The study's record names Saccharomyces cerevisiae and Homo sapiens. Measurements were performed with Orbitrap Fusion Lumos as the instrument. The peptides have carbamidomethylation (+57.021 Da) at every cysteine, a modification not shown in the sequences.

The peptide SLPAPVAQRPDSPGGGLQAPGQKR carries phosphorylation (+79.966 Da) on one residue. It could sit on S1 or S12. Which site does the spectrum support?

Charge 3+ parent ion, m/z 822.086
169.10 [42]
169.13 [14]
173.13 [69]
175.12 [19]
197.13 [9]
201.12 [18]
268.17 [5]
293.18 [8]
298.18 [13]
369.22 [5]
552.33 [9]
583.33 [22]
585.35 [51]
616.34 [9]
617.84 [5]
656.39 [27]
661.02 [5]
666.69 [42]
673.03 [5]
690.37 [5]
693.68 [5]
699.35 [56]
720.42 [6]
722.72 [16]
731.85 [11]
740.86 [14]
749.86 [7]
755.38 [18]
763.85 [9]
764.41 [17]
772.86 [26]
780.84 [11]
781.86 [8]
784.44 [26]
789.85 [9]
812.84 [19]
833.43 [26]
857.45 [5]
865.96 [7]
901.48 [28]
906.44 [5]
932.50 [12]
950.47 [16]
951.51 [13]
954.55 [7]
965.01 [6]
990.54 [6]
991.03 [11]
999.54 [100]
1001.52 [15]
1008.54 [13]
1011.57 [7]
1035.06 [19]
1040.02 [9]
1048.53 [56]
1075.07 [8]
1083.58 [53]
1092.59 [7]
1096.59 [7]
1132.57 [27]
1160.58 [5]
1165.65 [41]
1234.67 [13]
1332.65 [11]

Site = S12; peptide = SLPAPVAQRPDS[Phospho]PGGGLQAPGQKR. Fits S12, not S1: b2 at 201.12, y18++ at 950.47 and y20++ at 1048.53.

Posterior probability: 0.99
Fragment ions: 175.12 y1, 585.35 y5, 293.18 y5++, 656.39 y6, 784.44 y7, 954.55 y9, 1011.57 y10, 1165.65 y12, 583.33 y12++, 1332.65 y13, 950.47 y18++, 1048.53 y20++, 755.38 y22+++, 201.12 b2, 298.18 b3, 369.22 b4, 1234.67 y13-H3PO4, 617.84 y13-H3PO4++, 865.96 y17-H3PO4++, 906.44 y17-NH3++, 901.48 y18-H3PO4++, 1040.02 y20-NH3++, 1035.06 y21-H3PO4++, 1083.58 y22-H3PO4++, 1096.59 b23-H3PO4++, 173.13 a2, 169.10 int PA, 169.13 int PV-CO, 197.13 int PV, 268.17 int APV, 552.33 int PVAQR